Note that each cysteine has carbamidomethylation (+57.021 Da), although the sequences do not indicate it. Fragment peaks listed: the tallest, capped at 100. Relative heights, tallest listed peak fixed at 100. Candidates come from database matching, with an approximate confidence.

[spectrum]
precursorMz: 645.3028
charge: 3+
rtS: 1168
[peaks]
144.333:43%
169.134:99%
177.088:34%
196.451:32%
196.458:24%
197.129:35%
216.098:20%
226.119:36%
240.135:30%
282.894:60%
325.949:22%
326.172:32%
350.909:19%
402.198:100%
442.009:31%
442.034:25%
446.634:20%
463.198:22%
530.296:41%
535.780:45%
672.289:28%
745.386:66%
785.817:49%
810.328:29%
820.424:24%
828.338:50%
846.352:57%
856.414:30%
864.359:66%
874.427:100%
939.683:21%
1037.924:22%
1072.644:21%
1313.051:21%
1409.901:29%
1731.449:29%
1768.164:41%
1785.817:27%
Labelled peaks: 177.088 [y2], 326.172 [int PVE], 402.198 [y4], 530.296 [y5], 535.780 [y10^2], 672.289 [b6-H2O], 745.386 [y7], 846.352 [b8-H2O], 856.414 [y8-H2O], 864.359 [b8], 874.427 [y8]
Peptide: ETKEDSSSPVESQKPQAS
Match probability: 90%
Elemental formula: C78H128N22O35; Explained intensity: 40%; Backbone bonds with an ion: 6 of 17; Species: Sparus aurata; Residues the ladder does not order: E1-S8, P9-V10, S12-Q13, P15-Q16, A17-S18

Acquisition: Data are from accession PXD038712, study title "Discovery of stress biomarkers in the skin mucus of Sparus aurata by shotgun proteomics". Sample: Sparus aurata. Sample details: material: skin mucus; treatment: hypoxia. The peptides result from digestion with trypsin. The instrument used was Q Exactive.